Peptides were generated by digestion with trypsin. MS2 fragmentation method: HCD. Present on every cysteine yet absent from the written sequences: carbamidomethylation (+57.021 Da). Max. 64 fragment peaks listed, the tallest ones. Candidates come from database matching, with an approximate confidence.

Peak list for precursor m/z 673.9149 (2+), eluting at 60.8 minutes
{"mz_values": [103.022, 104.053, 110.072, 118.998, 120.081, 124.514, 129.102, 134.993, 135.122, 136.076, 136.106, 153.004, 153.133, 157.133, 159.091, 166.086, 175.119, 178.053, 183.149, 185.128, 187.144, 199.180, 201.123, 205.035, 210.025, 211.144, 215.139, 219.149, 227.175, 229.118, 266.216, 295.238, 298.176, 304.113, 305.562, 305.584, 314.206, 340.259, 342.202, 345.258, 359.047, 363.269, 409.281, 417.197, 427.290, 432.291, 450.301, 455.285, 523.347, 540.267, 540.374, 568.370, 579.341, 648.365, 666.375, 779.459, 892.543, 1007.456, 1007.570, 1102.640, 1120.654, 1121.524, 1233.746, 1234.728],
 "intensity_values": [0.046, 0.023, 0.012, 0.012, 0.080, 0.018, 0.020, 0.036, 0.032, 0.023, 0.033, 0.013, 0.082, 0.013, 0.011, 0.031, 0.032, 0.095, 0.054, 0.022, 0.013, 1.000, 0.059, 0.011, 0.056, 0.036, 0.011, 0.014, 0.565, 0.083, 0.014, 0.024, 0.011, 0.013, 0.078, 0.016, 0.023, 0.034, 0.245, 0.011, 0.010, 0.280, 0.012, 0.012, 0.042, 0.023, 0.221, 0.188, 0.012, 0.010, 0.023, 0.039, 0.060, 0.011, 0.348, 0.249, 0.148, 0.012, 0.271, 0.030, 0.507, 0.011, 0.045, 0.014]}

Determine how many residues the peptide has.
A total of 12 residues.

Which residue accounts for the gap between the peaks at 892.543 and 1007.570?
Gap of 115.027 observed, consistent with residue mass 115.027 for aspartate (D).

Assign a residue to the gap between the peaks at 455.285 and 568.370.
With a residue mass of 113.084, leucine or isoleucine (L/I) matches the gap of 113.085.

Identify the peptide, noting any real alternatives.
IILDLISESPIK(+6) (99%)

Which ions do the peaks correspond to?
y1-H2O 135.122, y1-NH3 136.106, y1 153.133, internal PI-CO 183.149, a2 199.180, internal IS 201.123, internal PI 211.144, b2 227.175, internal LD 229.118, y2 266.216, internal SPI 298.176, internal SES 304.113, internal LIS 314.206, b3 340.259, internal ILD 342.202, y3-H2O 345.258, y3 363.269, internal ISES 417.197, a4 427.290, y4-H2O 432.291, y4 450.301, b4 455.285, a5 540.374, b5 568.370, y5 579.341, y6-H2O 648.365, y6 666.375, y7 779.459, y8 892.543, y9 1007.570, y10-H2O 1102.640, y10 1120.654, y11 1233.746

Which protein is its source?
Heterogeneous nuclear ribonucleoprotein K (Hnrnpk, P61979), residues 208 to 219.